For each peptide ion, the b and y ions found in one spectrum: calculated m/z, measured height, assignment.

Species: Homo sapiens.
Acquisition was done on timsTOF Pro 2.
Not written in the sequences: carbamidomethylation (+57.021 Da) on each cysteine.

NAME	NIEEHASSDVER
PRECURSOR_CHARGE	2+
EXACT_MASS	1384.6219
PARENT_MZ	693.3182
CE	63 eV
m/z | Rel. Int. | Ion
228.134 | 714 | b2
304.162 | 314 | y2
357.177 | 809 | b3
403.230 | 723 | y3
486.219 | 361 | b4
605.289 | 476 | y5
692.321 | 904 | y6
694.315 | 609 | b6
763.358 | 999 | y7
781.348 | 647 | b7
900.417 | 219 | y8
1029.460 | 685 | y9
1158.502 | 628 | y10

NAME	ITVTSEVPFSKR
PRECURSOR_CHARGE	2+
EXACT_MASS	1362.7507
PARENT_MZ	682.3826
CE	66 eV
m/z | Rel. Int. | Ion
175.119 | 320 | y1
215.139 | 157 | b2
303.214 | 226 | y2
390.246 | 172 | y3
415.255 | 86 | b4
537.314 | 243 | y4
631.330 | 209 | b6
634.367 | 999 | y5
730.398 | 112 | b7
733.436 | 641 | y6
827.451 | 97 | b8
862.478 | 404 | y7
949.510 | 320 | y8
1050.558 | 650 | y9
1149.626 | 444 | y10
1250.674 | 60 | y11

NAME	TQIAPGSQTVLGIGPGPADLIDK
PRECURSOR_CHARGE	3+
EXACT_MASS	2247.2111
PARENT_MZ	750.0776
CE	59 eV
m/z | Rel. Int. | Ion
230.114 | 932 | b2
262.140 | 707 | y2
343.198 | 752 | b3
386.216 | 943 | y7^2
414.235 | 707 | b4
463.253 | 898 | y9^2
488.308 | 629 | y4
603.335 | 999 | y5
655.341 | 640 | b7
674.372 | 584 | y6
771.425 | 505 | y7
783.400 | 270 | b8
828.446 | 123 | y8
884.447 | 415 | b9
925.499 | 561 | y9
982.520 | 730 | y10
983.516 | 471 | b10
1095.604 | 449 | y11
1096.600 | 101 | b11
1152.626 | 101 | y12
1153.621 | 270 | b12

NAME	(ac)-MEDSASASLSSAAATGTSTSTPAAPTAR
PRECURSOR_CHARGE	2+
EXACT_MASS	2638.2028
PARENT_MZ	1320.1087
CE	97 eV
m/z | Rel. Int. | Ion
303.101 | 341 | b2
418.128 | 81 | b3
444.257 | 999 | y4
505.160 | 180 | b4
576.197 | 136 | b5
663.229 | 112 | b6
683.383 | 335 | y7
734.266 | 633 | b7
784.431 | 298 | y8
821.298 | 379 | b8
871.463 | 223 | y9
934.382 | 143 | b9
972.511 | 68 | y10
1021.414 | 279 | b10
1160.591 | 56 | y12
1179.483 | 205 | b12
1217.612 | 248 | y13
1250.521 | 81 | b13
1318.660 | 81 | y14
1321.558 | 118 | b14
1389.697 | 230 | y15
1460.734 | 285 | y16
1531.771 | 118 | y17
1667.707 | 155 | b18
1705.835 | 298 | y19